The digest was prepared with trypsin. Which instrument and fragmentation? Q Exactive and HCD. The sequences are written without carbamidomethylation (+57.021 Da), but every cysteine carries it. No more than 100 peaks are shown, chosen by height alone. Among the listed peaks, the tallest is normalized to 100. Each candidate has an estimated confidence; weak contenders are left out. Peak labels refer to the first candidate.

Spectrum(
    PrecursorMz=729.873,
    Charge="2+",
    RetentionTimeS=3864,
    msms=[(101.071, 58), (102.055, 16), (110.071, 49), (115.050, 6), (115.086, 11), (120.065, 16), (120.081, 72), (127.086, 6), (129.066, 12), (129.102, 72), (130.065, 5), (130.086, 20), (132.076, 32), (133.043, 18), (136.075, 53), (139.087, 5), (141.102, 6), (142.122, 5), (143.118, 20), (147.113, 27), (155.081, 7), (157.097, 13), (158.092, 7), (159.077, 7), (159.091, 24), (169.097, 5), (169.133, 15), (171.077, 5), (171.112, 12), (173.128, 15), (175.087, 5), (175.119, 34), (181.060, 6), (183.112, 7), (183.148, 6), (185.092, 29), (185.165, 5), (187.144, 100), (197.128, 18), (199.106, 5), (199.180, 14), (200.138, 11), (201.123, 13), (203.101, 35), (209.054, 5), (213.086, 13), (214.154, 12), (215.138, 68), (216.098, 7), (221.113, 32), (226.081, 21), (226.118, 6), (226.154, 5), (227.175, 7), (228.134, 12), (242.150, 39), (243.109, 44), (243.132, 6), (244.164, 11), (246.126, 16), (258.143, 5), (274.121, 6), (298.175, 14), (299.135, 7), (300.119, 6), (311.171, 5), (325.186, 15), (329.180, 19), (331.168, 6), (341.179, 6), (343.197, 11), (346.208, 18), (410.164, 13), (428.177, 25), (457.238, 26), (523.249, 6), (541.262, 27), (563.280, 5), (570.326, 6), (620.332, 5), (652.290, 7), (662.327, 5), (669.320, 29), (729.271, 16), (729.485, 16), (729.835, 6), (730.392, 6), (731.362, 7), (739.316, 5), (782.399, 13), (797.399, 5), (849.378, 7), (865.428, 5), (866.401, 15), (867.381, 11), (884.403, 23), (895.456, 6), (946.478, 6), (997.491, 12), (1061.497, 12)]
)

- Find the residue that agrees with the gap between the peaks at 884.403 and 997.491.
  For a gap of 113.088, the match is leucine or isoleucine (L/I), with residue mass 113.084.

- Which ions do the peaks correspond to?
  {"101.071": "imm Q", "102.055": "y1-H2O+", "120.065": "y1+", "187.144": "a2+", "197.128": "b2-H2O+", "203.101": "y2-H2O+", "215.138": "b2+", "221.113": "y2+", "300.119": "internal-PDS", "311.171": "b3-H2O+", "325.186": "internal-QLT-H2O", "329.180": "b3+", "343.197": "internal-QLT", "428.177": "internal-QPDS", "457.238": "b4+", "541.262": "internal-PDSQL", "652.290": "b6-NH3+", "669.320": "b6+", "739.316": "b7-NH3+", "866.401": "b8-H2O+", "867.381": "b8-NH3+", "884.403": "b8+", "997.491": "b9+"}

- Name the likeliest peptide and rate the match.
  TLNQPDSQLQLTT
Match probability: 0.99
Could also be: none

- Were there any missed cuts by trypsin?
  No.

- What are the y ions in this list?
  y1 and y2.

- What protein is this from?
  Alpha-1-antitrypsin (SERPINA1, P01009, Homo sapiens), residues 126 to 138.

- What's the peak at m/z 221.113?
  That peak, m/z 221.113, is y2+: the last 2 residues (TT), charge 1+.